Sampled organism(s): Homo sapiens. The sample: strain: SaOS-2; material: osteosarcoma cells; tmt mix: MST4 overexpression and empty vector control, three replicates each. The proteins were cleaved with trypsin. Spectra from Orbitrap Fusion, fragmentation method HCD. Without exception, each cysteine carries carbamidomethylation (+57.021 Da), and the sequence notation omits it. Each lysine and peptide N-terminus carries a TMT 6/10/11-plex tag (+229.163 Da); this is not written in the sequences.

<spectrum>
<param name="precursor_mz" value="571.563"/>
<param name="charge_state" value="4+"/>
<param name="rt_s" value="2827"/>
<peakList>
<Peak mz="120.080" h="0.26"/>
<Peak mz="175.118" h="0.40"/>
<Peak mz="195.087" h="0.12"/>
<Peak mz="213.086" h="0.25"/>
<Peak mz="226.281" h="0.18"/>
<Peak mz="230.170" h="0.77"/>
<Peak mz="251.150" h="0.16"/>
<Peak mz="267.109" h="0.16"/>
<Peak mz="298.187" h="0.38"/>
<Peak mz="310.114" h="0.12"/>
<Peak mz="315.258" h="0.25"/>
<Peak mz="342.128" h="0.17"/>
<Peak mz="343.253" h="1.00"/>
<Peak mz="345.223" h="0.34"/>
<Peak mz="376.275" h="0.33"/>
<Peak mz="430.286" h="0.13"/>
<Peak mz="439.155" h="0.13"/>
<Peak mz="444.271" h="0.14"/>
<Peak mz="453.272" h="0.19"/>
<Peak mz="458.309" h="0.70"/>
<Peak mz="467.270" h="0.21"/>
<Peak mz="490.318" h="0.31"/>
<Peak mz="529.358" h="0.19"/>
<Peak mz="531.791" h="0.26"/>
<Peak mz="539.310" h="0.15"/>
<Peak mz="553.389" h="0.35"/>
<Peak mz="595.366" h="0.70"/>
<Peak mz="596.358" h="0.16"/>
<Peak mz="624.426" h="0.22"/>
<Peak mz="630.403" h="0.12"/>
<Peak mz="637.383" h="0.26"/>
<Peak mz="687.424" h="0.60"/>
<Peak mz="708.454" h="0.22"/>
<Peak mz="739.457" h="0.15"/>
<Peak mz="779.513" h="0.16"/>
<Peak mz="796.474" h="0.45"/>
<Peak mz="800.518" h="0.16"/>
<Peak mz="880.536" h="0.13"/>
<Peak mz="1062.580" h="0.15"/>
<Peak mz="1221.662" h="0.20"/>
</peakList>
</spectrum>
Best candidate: IPLAN[Deamidated]GHEPDETALHLAVR (confident)
Modifications: deamidation on N5 | Chemical formula: C98[13C]4H164N27[15N]O31 | Protein match: Arf-GAP with SH3 domain, ANK repeat and PH domain-containing protein 2 (ASAP2, O43150) | Location: 576-594 | Neutral mass: 2282.223 Da | Order taken from the database: P2-L3, P9-E11, T12-A13, A17-V18
Fragment matches: y1+ = 175.12, internal-GH = 195.09, internal-PD = 213.09, cleaved tag = 230.17, internal-LH = 251.15, internal-HE = 267.11, y5++ = 298.19, internal-N[Deamidated]GH = 310.11, a1+ = 315.26, internal-EPD = 342.13, b1+ = 343.25, y3+ = 345.22, internal-N[Deamidated]GHE = 439.16, y4+ = 458.31, b7++ = 467.27, b8++ = 531.79, b3+ = 553.39, y5+ = 595.37, b4+ = 624.43, y6+ = 708.45, b5+ = 739.46, b6+ = 796.47, y8+ = 880.54, b8+ = 1062.58, y11+ = 1221.66